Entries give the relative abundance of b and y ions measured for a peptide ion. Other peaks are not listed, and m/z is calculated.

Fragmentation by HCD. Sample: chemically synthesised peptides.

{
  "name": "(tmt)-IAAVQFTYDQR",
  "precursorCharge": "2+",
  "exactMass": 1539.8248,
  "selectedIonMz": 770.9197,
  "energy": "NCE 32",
  "ms2": [[175.119, 230, "y1"], [303.178, 999, "y2"], [343.254, 410, "b1"], [414.291, 260, "b2"], [418.204, 20, "y3"], [485.328, 290, "b3"], [581.268, 30, "y4"], [584.397, 260, "b4"], [682.315, 40, "y5"], [712.456, 230, "b5"], [829.384, 80, "y6"], [859.524, 130, "b6"], [957.442, 100, "y7"], [960.572, 100, "b7"], [1056.511, 110, "y8"], [1127.548, 160, "y9"], [1198.585, 380, "y10"], [1238.662, 370, "b9"], [1366.720, 70, "b10"]]
}

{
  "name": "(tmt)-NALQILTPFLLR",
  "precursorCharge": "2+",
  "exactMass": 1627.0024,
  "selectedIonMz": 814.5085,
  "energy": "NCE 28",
  "ms2": [[175.119, 929, "y1"], [288.203, 100, "y2"], [344.213, 709, "b1"], [415.250, 829, "b2"], [528.334, 999, "b3"], [645.408, 579, "y5"], [656.393, 869, "b4"], [746.456, 470, "y6"], [769.477, 809, "b5"], [859.540, 889, "y7"], [882.561, 749, "b6"], [972.624, 559, "y8"], [983.609, 939, "b7"], [1100.683, 749, "y9"], [1213.767, 500, "y10"], [1227.730, 120, "b9"], [1284.804, 549, "y11"], [1453.898, 130, "b11"]]
}

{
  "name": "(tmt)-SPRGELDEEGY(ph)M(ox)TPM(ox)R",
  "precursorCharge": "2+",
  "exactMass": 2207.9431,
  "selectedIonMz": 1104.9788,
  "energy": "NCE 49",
  "ms2": [[175.119, 999, "y1"], [317.202, 759, "b1"], [419.207, 320, "y3"], [557.291, 70, "b8++"], [570.356, 200, "b3"], [621.812, 110, "b9++"], [627.378, 40, "b4"], [650.323, 230, "b10++"], [756.420, 240, "b5"], [771.837, 50, "b11++"], [869.504, 100, "b6"], [984.531, 549, "b7"], [1113.574, 70, "b8"], [1299.638, 30, "b10"]]
}

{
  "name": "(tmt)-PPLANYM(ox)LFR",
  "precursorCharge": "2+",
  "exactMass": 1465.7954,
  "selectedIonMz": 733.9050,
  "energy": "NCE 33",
  "ms2": [[175.119, 999, "y1"], [322.187, 100, "y2"], [327.223, 160, "b1"], [435.271, 140, "y3"], [537.360, 240, "b3"], [570.797, 20, "y9++"], [608.397, 250, "b4"], [722.440, 490, "b5"], [745.370, 40, "y5"], [859.413, 40, "y6"], [885.503, 250, "b6"], [930.450, 40, "y7"], [1032.539, 130, "b7"], [1043.534, 20, "y8"], [1140.587, 310, "y9"], [1145.623, 100, "b8"], [1292.691, 80, "b9"]]
}

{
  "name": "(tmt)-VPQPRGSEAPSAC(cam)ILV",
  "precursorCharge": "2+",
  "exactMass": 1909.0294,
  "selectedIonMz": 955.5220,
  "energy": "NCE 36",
  "ms2": [[231.170, 150, "y2"], [329.239, 999, "b1"], [426.291, 20, "b2"], [540.804, 130, "b8++"], [554.350, 90, "b3"], [576.322, 70, "b9++"], [624.849, 40, "b10++"], [668.365, 120, "b11++"], [703.883, 180, "b12++"], [759.407, 20, "y7"], [783.898, 829, "b13++"], [840.440, 170, "b14++"], [896.982, 70, "b15++"], [1080.600, 60, "b8"], [1151.637, 40, "b9"], [1335.722, 20, "b11"], [1356.694, 30, "y13"], [1406.759, 40, "b12"], [1566.790, 20, "b13"], [1581.805, 170, "y15"]]
}

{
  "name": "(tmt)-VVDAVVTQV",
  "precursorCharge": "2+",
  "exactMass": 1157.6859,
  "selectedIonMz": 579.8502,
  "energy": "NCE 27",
  "ms2": [[118.086, 10, "y1"], [246.145, 170, "y2"], [329.239, 30, "b1"], [347.193, 250, "y3"], [428.307, 20, "b2"], [446.261, 30, "y4"], [543.334, 60, "b3"], [614.371, 250, "b4"], [713.440, 999, "b5"], [812.508, 819, "b6"], [913.556, 280, "b7"], [1041.614, 10, "b8"]]
}

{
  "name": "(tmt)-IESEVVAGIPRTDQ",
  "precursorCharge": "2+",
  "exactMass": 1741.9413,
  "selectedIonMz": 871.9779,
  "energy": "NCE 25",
  "ms2": [[343.254, 130, "b1"], [472.297, 110, "b2"], [559.329, 20, "b3"], [616.305, 160, "y5"], [688.371, 100, "b4"], [690.906, 40, "b11++"], [729.389, 20, "y6"], [741.430, 20, "b12++"], [786.410, 100, "y7"], [787.440, 100, "b5"], [798.943, 999, "b13++"], [857.448, 130, "y8"], [886.508, 110, "b6"], [956.516, 80, "y9"], [957.545, 80, "b7"], [1014.567, 70, "b8"], [1055.584, 60, "y10"], [1127.651, 140, "b9"], [1271.659, 100, "y12"], [1400.702, 80, "y13"]]
}

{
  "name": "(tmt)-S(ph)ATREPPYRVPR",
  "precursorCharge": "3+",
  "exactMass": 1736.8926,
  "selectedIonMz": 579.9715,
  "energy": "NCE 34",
  "ms2": [[175.119, 110, "y1"], [272.172, 60, "y2"], [363.181, 30, "b4++"], [371.240, 30, "y3"], [394.232, 40, "y6++"], [397.169, 30, "b1"], [427.702, 60, "b5++"], [442.759, 999, "y7++"], [635.854, 70, "y10++"], [884.510, 120, "y7"], [1013.553, 20, "y8"]]
}

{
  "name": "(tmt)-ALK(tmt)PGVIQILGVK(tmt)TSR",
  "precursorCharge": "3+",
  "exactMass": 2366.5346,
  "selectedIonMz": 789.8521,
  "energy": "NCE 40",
  "ms2": [[175.119, 656, "y1"], [262.151, 60, "y2"], [301.207, 686, "b1"], [363.199, 45, "y3"], [386.278, 373, "b3++"], [414.291, 552, "b2"], [438.777, 75, "y6++"], [463.315, 567, "b5++"], [512.850, 731, "b6++"], [551.861, 45, "y8++"], [569.392, 477, "b7++"], [615.890, 75, "y9++"], [633.421, 999, "b8++"], [672.432, 104, "y10++"], [689.963, 239, "b9++"], [720.457, 164, "y4"], [746.505, 60, "b10++"], [771.549, 522, "b3"], [775.016, 89, "b11++"], [799.004, 239, "y13++"], [819.525, 45, "y5"], [876.546, 492, "y6"], [925.624, 89, "b5"], [977.633, 104, "y14++"], [989.630, 626, "y7"], [1097.219, 209, "b15++"], [1102.715, 313, "y8"], [1137.776, 104, "b7"], [1230.773, 343, "y9"], [1343.857, 209, "y10"], [1442.926, 104, "y11"], [1597.000, 567, "y13"]]
}

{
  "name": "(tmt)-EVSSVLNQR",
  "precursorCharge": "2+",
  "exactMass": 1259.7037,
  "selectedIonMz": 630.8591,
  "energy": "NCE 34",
  "ms2": [[175.119, 659, "y1"], [303.178, 150, "y2"], [359.213, 789, "b1"], [417.220, 110, "y3"], [458.281, 310, "b2"], [530.305, 130, "y4"], [545.313, 290, "b3"], [629.373, 80, "y5"], [632.345, 999, "b4"], [716.405, 140, "y6"], [731.414, 829, "b5"], [803.437, 370, "y7"], [844.498, 350, "b6"], [902.505, 529, "y8"], [958.541, 170, "b7"]]
}

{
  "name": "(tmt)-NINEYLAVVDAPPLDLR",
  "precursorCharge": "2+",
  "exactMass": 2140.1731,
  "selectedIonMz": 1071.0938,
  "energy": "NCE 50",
  "ms2": [[175.119, 649, "y1"], [288.203, 999, "y2"], [344.213, 919, "b1"], [403.230, 20, "y3"], [457.297, 240, "b2"], [571.340, 350, "b3"], [613.367, 40, "y5"], [700.383, 450, "b4"], [710.420, 50, "y6"], [781.457, 140, "y7"], [863.446, 280, "b5"], [976.530, 100, "b6"], [1047.567, 50, "b7"]]
}

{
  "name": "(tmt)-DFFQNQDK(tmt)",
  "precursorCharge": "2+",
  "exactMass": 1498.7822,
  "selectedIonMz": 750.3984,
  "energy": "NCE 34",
  "ms2": [[345.197, 689, "b1"], [376.276, 999, "y1"], [491.303, 210, "y2"], [492.266, 400, "b2"], [619.361, 160, "y3"], [639.334, 300, "b3"], [733.404, 280, "y4"], [767.393, 310, "b4"], [861.463, 200, "y5"], [881.435, 160, "b5"], [1008.531, 170, "y6"], [1009.494, 140, "b6"], [1124.521, 410, "b7"], [1155.600, 210, "y7"]]
}